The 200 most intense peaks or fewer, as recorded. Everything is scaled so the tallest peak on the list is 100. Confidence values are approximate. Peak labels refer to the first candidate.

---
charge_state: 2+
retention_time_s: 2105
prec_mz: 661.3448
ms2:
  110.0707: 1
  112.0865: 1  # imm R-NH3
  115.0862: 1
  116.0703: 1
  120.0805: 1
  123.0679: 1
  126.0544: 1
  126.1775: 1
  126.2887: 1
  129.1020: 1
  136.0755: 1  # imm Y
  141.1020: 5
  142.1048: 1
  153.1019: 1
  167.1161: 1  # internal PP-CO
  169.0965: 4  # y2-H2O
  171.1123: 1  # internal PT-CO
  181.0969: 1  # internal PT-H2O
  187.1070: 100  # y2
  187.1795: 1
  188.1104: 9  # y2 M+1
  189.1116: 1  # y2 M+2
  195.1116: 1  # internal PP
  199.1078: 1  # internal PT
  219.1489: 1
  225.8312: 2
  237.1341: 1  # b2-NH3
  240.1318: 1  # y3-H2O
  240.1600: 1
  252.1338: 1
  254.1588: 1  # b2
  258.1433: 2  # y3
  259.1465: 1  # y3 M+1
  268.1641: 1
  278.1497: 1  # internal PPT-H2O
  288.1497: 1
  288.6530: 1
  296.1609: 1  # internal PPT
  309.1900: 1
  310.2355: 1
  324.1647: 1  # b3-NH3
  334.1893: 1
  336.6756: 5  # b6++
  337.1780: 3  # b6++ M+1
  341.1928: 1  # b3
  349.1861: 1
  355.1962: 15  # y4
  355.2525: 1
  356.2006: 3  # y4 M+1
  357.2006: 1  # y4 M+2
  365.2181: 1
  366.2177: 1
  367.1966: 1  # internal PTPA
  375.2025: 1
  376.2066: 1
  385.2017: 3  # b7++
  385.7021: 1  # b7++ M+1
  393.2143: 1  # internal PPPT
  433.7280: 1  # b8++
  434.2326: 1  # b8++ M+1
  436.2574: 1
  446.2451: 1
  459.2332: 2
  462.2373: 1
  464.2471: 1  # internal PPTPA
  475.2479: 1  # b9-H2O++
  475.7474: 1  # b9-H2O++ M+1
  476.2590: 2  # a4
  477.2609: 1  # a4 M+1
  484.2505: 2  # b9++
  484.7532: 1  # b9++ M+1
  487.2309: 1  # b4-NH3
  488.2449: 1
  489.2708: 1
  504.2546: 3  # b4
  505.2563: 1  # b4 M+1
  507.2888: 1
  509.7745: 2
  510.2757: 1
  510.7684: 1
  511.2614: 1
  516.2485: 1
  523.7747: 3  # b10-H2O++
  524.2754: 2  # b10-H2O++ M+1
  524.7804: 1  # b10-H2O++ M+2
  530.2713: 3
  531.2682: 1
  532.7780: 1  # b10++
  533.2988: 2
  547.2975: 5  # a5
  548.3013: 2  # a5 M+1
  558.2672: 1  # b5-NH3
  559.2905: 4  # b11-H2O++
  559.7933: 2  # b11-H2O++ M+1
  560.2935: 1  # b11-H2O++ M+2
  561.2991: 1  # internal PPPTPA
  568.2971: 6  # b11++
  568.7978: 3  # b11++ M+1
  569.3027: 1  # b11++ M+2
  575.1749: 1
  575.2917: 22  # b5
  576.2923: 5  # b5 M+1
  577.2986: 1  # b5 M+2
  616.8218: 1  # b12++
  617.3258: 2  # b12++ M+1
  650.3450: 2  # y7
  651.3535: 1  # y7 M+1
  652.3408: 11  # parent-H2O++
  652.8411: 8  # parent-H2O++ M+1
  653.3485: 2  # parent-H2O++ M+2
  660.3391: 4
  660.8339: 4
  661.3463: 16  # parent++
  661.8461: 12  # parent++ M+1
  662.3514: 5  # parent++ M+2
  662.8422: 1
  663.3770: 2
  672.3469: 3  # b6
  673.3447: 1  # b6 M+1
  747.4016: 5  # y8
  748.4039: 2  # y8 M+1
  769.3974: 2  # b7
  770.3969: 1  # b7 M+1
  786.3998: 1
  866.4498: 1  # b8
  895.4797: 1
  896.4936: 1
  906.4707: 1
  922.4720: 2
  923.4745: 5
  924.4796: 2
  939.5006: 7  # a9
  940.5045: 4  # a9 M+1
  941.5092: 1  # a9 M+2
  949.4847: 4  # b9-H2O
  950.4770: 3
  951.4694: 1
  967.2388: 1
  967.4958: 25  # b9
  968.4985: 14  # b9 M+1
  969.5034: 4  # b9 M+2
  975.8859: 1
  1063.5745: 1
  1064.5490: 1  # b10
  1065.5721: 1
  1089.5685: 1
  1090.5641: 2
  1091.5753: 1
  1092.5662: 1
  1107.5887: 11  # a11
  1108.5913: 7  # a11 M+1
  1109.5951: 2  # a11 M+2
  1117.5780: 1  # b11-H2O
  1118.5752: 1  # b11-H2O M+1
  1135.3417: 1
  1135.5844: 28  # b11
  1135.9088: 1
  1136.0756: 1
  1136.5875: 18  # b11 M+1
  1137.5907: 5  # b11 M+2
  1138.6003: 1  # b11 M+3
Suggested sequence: RPSYAPPPTPAPA [high]
PTMs: none
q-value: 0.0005
Protein match: SWI/SNF-related matrix-associated actin-dependent regulator of chromatin subfamily E member 1 (SMARCE1, Q969G3)
Protein positions: 4-16

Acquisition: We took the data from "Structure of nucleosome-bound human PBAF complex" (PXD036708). The sample is from Homo sapiens. Sample details: strain: Expi293F; material: purified recombinant PBAF complex bound to acetylated nucleosome; treatment: DSS cross-linking with ADP-BeF3. Digestion of the proteins employed trypsin. The instrument in this experiment was Q Exactive; ions were fragmented by HCD.